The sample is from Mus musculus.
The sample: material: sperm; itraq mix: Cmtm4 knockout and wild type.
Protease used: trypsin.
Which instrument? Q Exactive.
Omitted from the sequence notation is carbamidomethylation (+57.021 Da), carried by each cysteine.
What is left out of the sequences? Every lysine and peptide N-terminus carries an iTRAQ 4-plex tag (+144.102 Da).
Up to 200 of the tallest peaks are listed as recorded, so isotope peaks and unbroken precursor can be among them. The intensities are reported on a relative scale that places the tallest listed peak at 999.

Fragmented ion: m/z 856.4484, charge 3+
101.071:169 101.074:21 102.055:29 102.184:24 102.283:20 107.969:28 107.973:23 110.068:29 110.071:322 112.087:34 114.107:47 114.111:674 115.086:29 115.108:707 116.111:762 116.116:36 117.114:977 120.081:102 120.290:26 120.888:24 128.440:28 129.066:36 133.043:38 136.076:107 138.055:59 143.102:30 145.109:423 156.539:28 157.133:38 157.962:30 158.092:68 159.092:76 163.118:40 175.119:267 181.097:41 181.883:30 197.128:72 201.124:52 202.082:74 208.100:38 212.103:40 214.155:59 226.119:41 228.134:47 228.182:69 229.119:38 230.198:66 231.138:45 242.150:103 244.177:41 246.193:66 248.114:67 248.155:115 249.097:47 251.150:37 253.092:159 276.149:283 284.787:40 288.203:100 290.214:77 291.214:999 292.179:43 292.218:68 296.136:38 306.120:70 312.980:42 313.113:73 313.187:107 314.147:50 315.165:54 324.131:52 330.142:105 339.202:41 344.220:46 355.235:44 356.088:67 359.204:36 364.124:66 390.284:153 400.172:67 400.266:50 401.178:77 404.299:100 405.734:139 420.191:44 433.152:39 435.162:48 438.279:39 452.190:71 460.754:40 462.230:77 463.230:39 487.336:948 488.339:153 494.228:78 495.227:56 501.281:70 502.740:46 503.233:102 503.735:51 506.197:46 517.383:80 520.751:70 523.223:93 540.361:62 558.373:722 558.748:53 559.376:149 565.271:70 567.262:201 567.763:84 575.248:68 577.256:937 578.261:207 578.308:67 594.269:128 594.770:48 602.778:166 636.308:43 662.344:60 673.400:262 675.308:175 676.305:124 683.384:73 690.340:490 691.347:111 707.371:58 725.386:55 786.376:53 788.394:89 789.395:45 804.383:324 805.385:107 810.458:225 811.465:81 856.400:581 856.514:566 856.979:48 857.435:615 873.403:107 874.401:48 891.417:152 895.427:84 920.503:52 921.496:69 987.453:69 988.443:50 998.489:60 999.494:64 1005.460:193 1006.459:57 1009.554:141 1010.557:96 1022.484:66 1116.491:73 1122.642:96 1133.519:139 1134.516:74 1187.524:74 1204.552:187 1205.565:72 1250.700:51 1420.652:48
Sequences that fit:
- MWDLNSNQAIQIAQHDAPVK: almost certain, 99%
Modified residues: only the fixed ones
Molecular formula: C107[13C]6H179N31[15N]2O33S
Theoretical neutral mass: 2566.3206 Da
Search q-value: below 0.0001
Observed mass: 2566.323 Da
Order not shown by the fragments: A13-Q14
Explained peaks: 101.071 is Imm-Q; 110.071 is Imm-H; 114.107 is reporter; 114.111 is reporter; 115.108 is reporter; 116.111 is reporter; 116.116 is reporter; 117.114 is reporter; 145.109 is intact tag; 159.092 is Imm-W; 197.128 is internal PV; 201.124 is internal DL-CO; 202.082 is internal NS; 214.155 is internal IQ-CO; 228.134 is internal LN; 229.119 is internal DL; 242.150 is internal IQ; 248.155 is a1+; 253.092 is internal HD; 276.149 is b1+; 291.214 is y1+; 292.218 is y1+ iso1; 313.187 is internal QAI; 314.147 is internal NQA; 315.165 is internal LNS; 324.131 is internal HDA; 330.142 is internal SNQ; 355.235 is internal IQI; 390.284 is y2+; 401.178 is internal SNQA; 405.734 is y6++; 452.190 is internal AQHD; 460.754 is y7-H2O++; 462.230 is b2+; 463.230 is b2+ iso1; 487.336 is y3+; 488.339 is y3+ iso1; 540.361 is y4-H2O+; 558.373 is y4+; 559.376 is y4+ iso1; 577.256 is b3+; 578.261 is b3+ iso1; 662.344 is a4+; 673.400 is y5+; 690.340 is b4+; 691.347 is b4+ iso1; 786.376 is b5-H2O+; 804.383 is b5+; 805.385 is b5+ iso1; 810.458 is y6+; 811.465 is y6+ iso1; 873.403 is b6-H2O+; 874.401 is b6-H2O+ iso1; 891.417 is b6+; 920.503 is y7-H2O+; 921.496 is y7-NH3+; 987.453 is b7-H2O+; 988.443 is b7-NH3+; 1005.460 is b7+; 1006.459 is b7+ iso1; 1009.554 is y8+; 1010.557 is y8+ iso1; 1116.491 is b8-NH3+; 1122.642 is y9+; 1133.519 is b8+; 1134.516 is b8+ iso1; 1187.524 is b9-NH3+; 1204.552 is b9+; 1205.565 is b9+ iso1; 1250.700 is y10+